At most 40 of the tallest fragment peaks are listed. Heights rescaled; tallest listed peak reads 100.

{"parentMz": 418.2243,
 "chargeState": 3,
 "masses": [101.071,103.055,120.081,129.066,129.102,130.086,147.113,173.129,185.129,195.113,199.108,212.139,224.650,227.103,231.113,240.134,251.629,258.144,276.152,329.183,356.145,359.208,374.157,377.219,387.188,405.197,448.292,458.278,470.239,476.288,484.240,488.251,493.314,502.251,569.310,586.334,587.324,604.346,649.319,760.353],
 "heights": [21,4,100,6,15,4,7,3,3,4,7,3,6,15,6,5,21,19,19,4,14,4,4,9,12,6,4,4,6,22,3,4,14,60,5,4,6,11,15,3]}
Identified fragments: Imm-Q at 101.07, Imm-F at 120.08, y1-H2O at 129.10, y1-NH3 at 130.09, y1 at 147.11, internal-PE-CO at 199.11, internal-PE at 227.10, y4²⁺ at 251.63, y2-H2O at 258.14, y2 at 276.15, internal-TVQ at 329.18, internal-PEE at 356.15, b3-H2O at 359.21, b3 at 377.22, y3-H2O at 387.19, y3 at 405.20, a4 at 448.29, b4-H2O at 458.28, b4 at 476.29, y4-H2O at 484.24, y4 at 502.25, b5-H2O at 586.33, b5-NH3 at 587.32, b5 at 604.35, y5 at 649.32, y6-NH3 at 760.35
Best candidate: KFTVQFPEEK (99%)
Formula: C59H89N13O17
Calculated monoisotopic mass: 1251.6499 Da
Precursor mass error: +0.9 ppm
Cleavages seen: 7 of 9
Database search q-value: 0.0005
Source protein: NADH-quinone oxidoreductase subunit I (nuoI, Q2SZM7)
Position in protein: 31-40
Species: Burkholderia thailandensis
Precursor neutral mass: 1251.651 Da
Order not shown by the fragments: K1-T3

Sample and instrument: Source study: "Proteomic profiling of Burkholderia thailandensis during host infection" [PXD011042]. Organisms in this study: Homo sapiens and Burkholderia thailandensis. Conditions of this sample: extract: total lysate (input); fraction: gel band 9. Digestion: trypsin. Data were collected on Q Exactive.